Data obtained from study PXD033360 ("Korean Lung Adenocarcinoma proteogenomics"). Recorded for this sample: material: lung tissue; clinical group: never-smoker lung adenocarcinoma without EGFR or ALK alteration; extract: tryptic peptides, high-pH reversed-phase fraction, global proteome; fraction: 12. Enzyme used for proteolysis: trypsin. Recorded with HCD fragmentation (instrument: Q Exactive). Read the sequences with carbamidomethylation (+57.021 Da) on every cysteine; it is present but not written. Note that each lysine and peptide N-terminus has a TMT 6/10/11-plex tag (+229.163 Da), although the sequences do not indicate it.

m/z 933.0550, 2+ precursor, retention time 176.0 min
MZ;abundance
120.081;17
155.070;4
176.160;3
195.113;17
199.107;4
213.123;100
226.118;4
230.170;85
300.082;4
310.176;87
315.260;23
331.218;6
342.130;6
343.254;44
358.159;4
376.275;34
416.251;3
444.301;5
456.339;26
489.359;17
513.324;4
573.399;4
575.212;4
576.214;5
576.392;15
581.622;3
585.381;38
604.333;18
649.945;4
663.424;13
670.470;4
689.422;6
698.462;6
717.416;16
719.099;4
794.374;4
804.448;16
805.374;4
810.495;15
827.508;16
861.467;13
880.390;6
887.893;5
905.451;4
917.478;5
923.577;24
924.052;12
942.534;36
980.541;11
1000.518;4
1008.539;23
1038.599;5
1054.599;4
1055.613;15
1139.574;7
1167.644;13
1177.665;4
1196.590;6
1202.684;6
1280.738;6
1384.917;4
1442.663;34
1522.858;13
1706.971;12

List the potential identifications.
ILEIEDLFSSLK (0.99)

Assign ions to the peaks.
immonium F 120.081 | whole tag 230.170 | a1 315.260 | b1 343.254 | internal-IED 358.159 | y1 376.275 | b2 456.339 | y2 489.359 | y3 576.392 | b3 585.381 | y4 663.424 | a4 670.470 | b4 698.462 | y5 810.495 | b5 827.508 | y6 923.577 | precursor-H2O²⁺ 924.052 | b6 942.534 | y7 1038.599 | b7 1055.613 | y8 1167.644 | b8 1202.684 | y9 1280.738 | y11 1522.858

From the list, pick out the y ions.
y1, y2, y3, y4, y5, y6, y7, y8, y9 and y11.